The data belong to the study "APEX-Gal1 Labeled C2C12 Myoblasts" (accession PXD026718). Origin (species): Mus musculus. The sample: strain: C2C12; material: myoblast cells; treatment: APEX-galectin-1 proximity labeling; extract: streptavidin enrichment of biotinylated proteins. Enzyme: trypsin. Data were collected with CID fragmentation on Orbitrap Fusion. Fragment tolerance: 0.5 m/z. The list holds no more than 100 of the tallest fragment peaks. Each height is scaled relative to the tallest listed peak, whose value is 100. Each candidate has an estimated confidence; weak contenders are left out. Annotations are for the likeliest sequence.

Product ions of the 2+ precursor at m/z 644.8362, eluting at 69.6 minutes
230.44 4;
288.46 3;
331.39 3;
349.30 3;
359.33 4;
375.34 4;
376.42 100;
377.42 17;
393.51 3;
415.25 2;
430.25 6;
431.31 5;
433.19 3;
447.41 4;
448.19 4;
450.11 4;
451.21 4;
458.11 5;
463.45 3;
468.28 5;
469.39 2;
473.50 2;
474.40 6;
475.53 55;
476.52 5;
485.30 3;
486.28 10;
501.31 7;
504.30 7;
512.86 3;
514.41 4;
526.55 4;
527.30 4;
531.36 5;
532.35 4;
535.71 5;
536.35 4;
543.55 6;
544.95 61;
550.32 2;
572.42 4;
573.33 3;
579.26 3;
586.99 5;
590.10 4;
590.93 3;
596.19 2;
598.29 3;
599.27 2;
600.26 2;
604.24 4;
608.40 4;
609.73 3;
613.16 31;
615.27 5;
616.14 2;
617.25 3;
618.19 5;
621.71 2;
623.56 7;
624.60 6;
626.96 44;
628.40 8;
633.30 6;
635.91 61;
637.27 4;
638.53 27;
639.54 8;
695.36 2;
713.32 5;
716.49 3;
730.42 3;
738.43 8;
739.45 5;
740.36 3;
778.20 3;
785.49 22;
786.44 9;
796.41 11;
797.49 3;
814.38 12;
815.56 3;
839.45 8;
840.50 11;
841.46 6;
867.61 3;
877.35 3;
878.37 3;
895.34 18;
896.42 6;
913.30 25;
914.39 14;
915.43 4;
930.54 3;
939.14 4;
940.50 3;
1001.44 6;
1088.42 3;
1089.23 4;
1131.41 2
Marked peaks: 376.42 [y1], 635.91 [precursor-H2O++], 544.95 [y7++], 475.53 [y2], 638.53 [y3], 913.30 [b8], 785.49 [y4], 895.34 [b8-H2O], 377.42 [y1 isotope], 814.38 [b7], 796.41 [b7-H2O], 486.28 [b5-H2O], 786.44 [y4 isotope], 639.54 [y3 isotope], 504.30 [b5], 896.42 [b8-H2O isotope], 633.30 [b6-H2O], 476.52 [y2 isotope], 375.34 [b4], 359.33 [y1-NH3], 815.56 [b7 isotope], 797.49 [b7-H2O isotope]
Top candidate: SLSSEM[Oxidation]YVK[TMT6plex] 0.99
Modified residues: oxidation on M6 and a TMT 6/10/11-plex tag on K9 | Calculated monoisotopic mass: 1287.6583 Da | Matched intensity: 55% | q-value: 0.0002 | Organism: Mus musculus | Measured neutral mass: 1287.658 Da | Residues whose order the peaks leave open: S1-L2